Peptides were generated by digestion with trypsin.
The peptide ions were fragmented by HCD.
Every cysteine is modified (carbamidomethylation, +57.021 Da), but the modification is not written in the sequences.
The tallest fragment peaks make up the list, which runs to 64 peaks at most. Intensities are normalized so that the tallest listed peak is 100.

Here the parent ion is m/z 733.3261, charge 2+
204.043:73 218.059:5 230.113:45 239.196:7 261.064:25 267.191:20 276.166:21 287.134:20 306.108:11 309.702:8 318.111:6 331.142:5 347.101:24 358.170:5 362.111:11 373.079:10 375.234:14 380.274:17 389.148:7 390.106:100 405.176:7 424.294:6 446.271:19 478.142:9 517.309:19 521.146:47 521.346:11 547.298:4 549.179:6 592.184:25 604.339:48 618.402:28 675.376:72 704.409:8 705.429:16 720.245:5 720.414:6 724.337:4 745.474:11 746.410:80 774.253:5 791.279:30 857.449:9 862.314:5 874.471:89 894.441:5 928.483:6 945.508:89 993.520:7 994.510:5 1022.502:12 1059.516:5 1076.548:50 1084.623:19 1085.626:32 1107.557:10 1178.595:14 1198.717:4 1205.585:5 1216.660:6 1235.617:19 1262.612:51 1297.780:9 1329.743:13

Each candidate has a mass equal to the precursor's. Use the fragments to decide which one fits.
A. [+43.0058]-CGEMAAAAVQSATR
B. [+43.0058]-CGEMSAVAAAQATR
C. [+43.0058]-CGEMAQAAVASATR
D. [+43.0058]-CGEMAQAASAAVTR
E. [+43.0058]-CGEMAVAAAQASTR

Result: D, [+43.0058]-CGEMAQAASAAVTR. Matched b and y ion counts: 11 for A, 9 for B, 17 for C, 20 for D and 11 for E.

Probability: 0.99
Peaks accounted for: 276.166: y2 +TR; 375.234: y3 +V; 446.271: y4 +A; 517.309: y5 +A; 604.339: y6 +S; 675.376: y7 +A; 746.410: y8 +A; 874.471: y9 +Q; 945.508: y10 +A; 1076.548: y11 +M; 1205.585: y12 +E; 1262.612: y13 +G; 204.043: b1 +[+43.0058]-C; 261.064: b2 +G; 390.106: b3 +E; 521.146: b4 +M; 592.184: b5 +A; 720.245: b6 +Q; 791.279: b7 +A; 862.314: b8 +A; 857.449: y9-NH3; 928.483: y10-NH3; 1059.516: y11-NH3; 774.253: b7-NH3; 362.111: a3; 230.113: AAS internal; 318.111: GEM internal; 331.142: MAQ internal; 358.170: QAAS internal; 389.148: GEMA internal